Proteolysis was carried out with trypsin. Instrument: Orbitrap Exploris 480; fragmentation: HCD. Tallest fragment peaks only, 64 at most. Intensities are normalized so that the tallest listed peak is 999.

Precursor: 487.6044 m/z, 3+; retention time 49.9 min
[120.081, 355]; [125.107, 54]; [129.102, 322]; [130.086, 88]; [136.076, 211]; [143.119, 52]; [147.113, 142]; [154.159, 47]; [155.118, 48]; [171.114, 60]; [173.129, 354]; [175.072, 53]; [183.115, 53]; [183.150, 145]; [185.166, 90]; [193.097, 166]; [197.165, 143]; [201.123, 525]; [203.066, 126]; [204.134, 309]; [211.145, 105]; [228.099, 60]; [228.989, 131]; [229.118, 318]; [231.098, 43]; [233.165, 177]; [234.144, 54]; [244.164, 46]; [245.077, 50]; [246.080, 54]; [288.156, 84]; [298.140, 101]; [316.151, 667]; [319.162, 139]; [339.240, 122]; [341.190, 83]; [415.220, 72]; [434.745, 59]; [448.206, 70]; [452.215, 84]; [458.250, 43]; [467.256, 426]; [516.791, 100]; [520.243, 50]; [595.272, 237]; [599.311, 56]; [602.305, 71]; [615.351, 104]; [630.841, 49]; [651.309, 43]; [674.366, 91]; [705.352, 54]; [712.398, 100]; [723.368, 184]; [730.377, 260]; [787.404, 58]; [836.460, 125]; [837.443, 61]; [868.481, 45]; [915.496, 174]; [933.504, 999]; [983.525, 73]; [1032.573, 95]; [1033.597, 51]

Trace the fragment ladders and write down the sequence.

The precursor, m/z 487.6044 with charge state 3+, has neutral mass 1459.791 Da.

y-ion series, C-terminus onward, starting at 19.018 (water plus a proton):
y1 147.113: +128.095 = K
y2 204.134: +57.021 = G
y3 319.162: +115.028 = a gap consistent with D
y4 448.206: +129.044 = E
y5 595.272: +147.066 = F
y6 723.368: +128.096 = K
y7 836.460: +113.092 = L/I
y8 933.504: +97.044 = P
y9 1032.573: +99.069 = V
Spacing between the final y ion and MH+: 428.23 = residues not identified by this step

The b ions, taken from the N-terminus, build up from a proton (1.007):
b2 201.123: +200.116 = maybe L/I + S, or T + V; order not shown
b3 316.151: +115.028 = D

b 316.151 plus y 1032.573 differs from the neutral mass plus two protons by 113.08 = L/I

These singly charged ions give only part of the sequence: [gap 200.116]DLVPLKFE[gap 115.028]GK. Leu and Ile weigh the same, so both are written L.

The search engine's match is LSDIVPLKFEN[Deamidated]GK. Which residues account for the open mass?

Gap 200.116 -> LS (200.116)
Gap 115.028 -> N[Deamidated] (115.027)
Total: 1459.792 Da calculated, 1459.791 Da from the precursor.

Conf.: 0.99
Identified fragments: 147.113 = y1 +K, 204.134 = y2 +G, 319.162 = y3 +N[Deamidated], 448.206 = y4 +E, 595.272 = y5 +F, 298.140 = y5(2+), 723.368 = y6 +K, 836.460 = y7 +L, 933.504 = y8 +P, 467.256 = y8(2+), 1032.573 = y9 +V, 516.791 = y9(2+), 630.841 = y11(2+) +DI, 674.366 = y12(2+) +S, 201.123 = b2 +LS, 316.151 = b3 +D, 129.102 = y1-H2O, 130.086 = y1-NH3, 705.352 = y6-H2O, 915.496 = y8-H2O, 458.250 = y8-H2O(2+), 183.115 = b2-H2O, 173.129 = a2, 288.156 = a3, 175.072 = internal-SD-CO, 183.150 = internal-PL-CO, 203.066 = internal-SD, 211.145 = internal-PL, 229.118 = internal-DI, 245.077 = internal-EN[Deamidated], 339.240 = internal-PLK, 415.220 = internal-SDIV, 520.243 = internal-KFEN[Deamidated], 615.351 = internal-PLKFE, 730.377 = internal-PLKFEN[Deamidated], 120.081 = imm F